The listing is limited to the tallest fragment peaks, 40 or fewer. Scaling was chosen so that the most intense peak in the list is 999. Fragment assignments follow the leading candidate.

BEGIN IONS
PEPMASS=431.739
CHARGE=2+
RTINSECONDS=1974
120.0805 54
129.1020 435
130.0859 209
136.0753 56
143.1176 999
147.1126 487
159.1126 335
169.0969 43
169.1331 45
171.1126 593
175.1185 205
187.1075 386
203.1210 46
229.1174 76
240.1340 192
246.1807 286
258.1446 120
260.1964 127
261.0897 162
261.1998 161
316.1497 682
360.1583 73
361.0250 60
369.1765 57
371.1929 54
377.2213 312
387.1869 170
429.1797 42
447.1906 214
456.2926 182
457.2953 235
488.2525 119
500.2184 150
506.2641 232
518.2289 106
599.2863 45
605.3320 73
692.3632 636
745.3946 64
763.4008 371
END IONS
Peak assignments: 147.1126 (y1); 246.1807 (y2); 377.2213 (y3); 506.2641 (y4); 605.3320 (y5); 692.3632 (y6); 763.4008 (y7); 171.1126 (b2); 258.1446 (b3); 129.1020 (y1-H2O); 130.0859 (y1-NH3); 488.2525 (y4-H2O); 745.3946 (y7-H2O); 240.1340 (b3-H2O); 599.2863 (b6-H2O); 143.1176 (a2); 159.1126 (internal SV-CO); 169.0969 (internal SV-H2O); 187.1075 (internal SV); 229.1174 (internal VE); 261.0897 (internal EM); 316.1497 (internal SVE); 360.1583 (internal VEM); 387.1869 (internal ASVE); 447.1906 (internal SVEM)
Ranking:
1) VASVEMVK [0.99]
PTMs: none
Monoisotopic mass: 861.4630 Da
Intensity explained: 82%
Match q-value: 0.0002
Protein match: Asparagine synthetase [glutamine-hydrolyzing] (Asns, Q61024)
Protein's organism: Mus musculus
Precursor neutral mass: 861.463 Da
Residues whose order the peaks leave open: none

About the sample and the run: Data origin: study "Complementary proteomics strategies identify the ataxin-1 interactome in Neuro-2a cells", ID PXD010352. The biological material was derived from Mus musculus. Experimental condition: strain: Neuro-2a; material: cell lysate pulldown; genotype: GFP-ataxin-1[85Q] expression; treatment: arsenite; dose: 300 uM; time: 1 h arsenite after 24 h transfection; extract: GFP-trap pulldown. Proteins were subjected to digestion with trypsin. Spectrometer: Q Exactive.